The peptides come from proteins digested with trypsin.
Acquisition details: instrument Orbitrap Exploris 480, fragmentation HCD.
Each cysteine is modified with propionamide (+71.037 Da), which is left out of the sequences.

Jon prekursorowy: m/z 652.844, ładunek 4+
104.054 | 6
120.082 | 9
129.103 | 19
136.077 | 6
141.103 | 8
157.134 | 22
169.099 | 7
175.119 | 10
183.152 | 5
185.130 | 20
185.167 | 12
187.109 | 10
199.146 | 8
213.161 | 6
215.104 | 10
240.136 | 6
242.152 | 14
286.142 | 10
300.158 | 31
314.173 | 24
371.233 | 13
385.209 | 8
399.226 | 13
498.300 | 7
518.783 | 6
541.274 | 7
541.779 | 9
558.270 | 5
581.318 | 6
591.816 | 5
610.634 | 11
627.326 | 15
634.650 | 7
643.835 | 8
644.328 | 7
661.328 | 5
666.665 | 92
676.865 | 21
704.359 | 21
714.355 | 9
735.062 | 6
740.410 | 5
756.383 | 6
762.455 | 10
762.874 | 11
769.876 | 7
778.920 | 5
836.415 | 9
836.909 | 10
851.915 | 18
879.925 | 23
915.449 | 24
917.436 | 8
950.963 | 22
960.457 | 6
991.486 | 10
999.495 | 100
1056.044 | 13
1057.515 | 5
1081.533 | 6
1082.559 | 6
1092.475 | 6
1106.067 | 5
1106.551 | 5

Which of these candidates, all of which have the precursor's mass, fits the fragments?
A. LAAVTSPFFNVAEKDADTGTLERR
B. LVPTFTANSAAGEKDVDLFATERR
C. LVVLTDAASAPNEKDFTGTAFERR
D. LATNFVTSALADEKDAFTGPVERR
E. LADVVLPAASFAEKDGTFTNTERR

Candidate E: LADVVLPAASFAEKDGTFTNTERR. Matches (b and y ions) = 2 for A, 2 for B, 2 for C, 2 for D and 17 for E.

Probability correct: 0.99
Peak assignments: {"120.082": "immonium F", "141.103": "PA-CO internal", "157.134": "a2", "169.099": "PA internal", "175.119": "y1", "185.130": "b2", "185.167": "VL-CO internal", "187.109": "DV-CO internal", "199.146": "VV internal", "213.161": "VL internal", "215.104": "DV internal", "240.136": "PAA internal", "286.142": "ADV internal", "300.158": "b3", "314.173": "DVV internal", "371.233": "a4", "385.209": "ADVV internal", "399.226": "b4", "498.300": "b5", "541.274": "y9++", "541.779": "y9++ M+1", "610.634": "y16+++", "666.665": "y18+++", "704.359": "y19+++", "762.874": "y13++", "836.415": "y14++", "836.909": "y14++ M+1", "879.925": "y15++", "915.449": "y16++", "950.963": "y17++", "999.495": "y18++", "1056.044": "y19++", "1081.533": "y9"}